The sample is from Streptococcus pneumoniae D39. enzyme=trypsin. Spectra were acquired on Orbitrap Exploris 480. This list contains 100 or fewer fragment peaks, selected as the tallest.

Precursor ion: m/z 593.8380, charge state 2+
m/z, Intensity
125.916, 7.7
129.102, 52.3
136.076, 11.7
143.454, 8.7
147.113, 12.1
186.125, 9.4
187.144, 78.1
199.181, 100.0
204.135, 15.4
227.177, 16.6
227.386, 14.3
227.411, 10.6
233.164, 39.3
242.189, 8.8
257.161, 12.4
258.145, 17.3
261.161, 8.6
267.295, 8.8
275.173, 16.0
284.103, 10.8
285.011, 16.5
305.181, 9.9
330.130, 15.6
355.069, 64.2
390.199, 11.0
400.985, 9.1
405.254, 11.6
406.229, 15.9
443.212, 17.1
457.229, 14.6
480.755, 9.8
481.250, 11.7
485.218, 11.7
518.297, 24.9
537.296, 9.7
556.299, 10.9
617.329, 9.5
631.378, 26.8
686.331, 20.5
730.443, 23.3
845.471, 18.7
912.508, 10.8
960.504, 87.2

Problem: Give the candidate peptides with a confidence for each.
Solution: LIDDVIKDQK, probability 0.99

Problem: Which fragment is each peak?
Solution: [(129.10, "y(1)-18"), (147.11, "y(1)"), (199.18, "a(2)"), (227.18, "b(2)"), (242.19, "internal IK"), (257.16, "y(2)-18"), (258.15, "y(2)-17"), (275.17, "y(2)"), (330.13, "internal DDV"), (390.20, "y(3)"), (443.21, "internal IDDV"), (457.23, "b(4)"), (480.76, "y(8)(2+)"), (518.30, "y(4)"), (537.30, "y(9)(2+)"), (556.30, "b(5)"), (631.38, "y(5)"), (730.44, "y(6)"), (845.47, "y(7)"), (912.51, "b(8)"), (960.50, "y(8)")]

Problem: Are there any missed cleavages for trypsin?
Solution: Missed cleavage count: 1; located after K7.

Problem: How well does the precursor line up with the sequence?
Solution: Computed m/z 593.8375, giving +0.8 ppm error.